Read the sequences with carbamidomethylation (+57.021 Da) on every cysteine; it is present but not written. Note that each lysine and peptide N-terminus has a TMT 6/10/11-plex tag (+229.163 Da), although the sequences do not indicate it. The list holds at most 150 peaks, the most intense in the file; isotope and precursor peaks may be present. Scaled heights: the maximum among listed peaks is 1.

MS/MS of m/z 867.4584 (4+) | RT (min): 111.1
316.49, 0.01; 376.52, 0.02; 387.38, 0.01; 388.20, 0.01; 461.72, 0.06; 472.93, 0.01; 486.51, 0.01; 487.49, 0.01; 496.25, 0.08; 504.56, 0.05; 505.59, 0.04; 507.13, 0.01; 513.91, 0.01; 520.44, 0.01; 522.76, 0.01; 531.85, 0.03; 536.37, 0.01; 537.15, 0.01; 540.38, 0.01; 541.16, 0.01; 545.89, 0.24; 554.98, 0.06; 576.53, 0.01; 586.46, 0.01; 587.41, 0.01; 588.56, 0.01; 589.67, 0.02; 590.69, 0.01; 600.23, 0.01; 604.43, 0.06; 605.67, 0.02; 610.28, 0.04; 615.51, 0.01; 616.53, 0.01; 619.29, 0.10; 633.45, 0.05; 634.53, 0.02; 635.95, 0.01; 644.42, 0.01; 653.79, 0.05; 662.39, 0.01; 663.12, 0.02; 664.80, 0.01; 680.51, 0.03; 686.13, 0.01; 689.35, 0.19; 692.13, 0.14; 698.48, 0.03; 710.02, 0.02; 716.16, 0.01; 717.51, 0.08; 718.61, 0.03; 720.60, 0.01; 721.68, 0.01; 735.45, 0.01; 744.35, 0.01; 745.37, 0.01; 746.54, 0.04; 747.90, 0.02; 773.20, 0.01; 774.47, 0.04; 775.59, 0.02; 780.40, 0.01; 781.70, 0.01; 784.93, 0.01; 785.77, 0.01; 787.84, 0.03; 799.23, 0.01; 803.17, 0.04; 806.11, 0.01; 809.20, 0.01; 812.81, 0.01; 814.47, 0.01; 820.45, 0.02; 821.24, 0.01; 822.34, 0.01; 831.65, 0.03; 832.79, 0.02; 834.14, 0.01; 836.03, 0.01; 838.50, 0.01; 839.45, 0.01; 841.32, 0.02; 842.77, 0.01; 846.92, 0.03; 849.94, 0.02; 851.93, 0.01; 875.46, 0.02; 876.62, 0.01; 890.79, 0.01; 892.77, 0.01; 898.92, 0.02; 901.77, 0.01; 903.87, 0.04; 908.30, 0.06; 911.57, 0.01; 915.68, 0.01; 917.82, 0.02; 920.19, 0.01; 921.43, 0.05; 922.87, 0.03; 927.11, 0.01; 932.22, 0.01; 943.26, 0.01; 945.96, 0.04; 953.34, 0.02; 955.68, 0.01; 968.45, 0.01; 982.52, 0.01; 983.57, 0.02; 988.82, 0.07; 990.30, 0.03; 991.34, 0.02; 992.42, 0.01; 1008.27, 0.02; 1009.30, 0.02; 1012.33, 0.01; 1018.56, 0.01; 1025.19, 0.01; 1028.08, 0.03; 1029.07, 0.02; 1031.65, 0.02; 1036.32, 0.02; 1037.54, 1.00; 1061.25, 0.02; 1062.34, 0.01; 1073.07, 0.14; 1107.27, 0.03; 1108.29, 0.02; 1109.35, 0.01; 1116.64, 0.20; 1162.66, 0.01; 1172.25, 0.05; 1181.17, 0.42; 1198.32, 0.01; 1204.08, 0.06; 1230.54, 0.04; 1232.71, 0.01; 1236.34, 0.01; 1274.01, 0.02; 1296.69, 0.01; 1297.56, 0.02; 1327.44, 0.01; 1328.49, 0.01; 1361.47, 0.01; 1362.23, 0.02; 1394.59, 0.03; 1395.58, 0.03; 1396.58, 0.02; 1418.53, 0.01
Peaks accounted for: 376.52 -> y1, 504.56 -> y2, 633.45 -> y3, 988.82 -> y13 2+, 1037.54 -> y14 2+, 692.13 -> y14 3+, 1073.07 -> y15 2+, 1274.01 -> y19 2+, 604.43 -> b4, 717.51 -> b5, 921.43 -> b7, 619.29 -> b10 2+, 831.65 -> b15 2+, 634.53 -> y3 isotope, 718.61 -> b5 isotope
Proposed sequence: TSSVLGM(ox)SVESAPAVEEEKGEELEQK
Confidence in the match: almost certain, 99%
Lower-ranked matches: none found
Mods: oxidation on M7
Formula: C139[13C]12H251N32[15N]3O54S
Calculated mass: 3465.8005 Da
Matched intensity: 35%
Backbone bonds with an ion: 11 of 25
Precursor neutral mass: 3465.804 Da
Residues the ladder does not order: T1-V4, G6-M7, S8-E10, A14-V15, E16-L23

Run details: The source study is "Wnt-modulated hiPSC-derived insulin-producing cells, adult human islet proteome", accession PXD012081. The sample was obtained from Homo sapiens. Experimental condition: run type: fraction series; material: hiPSC-derived pancreatic endocrine cells and adult pancreatic islets (mixed in TMT pool); extract: basic pH reversed-phase peptide fraction. Protein cleavage by trypsin. Run on Orbitrap Fusion, fragmented with CID. Fragments were measured at unit resolution, so match them within 0.5 m/z.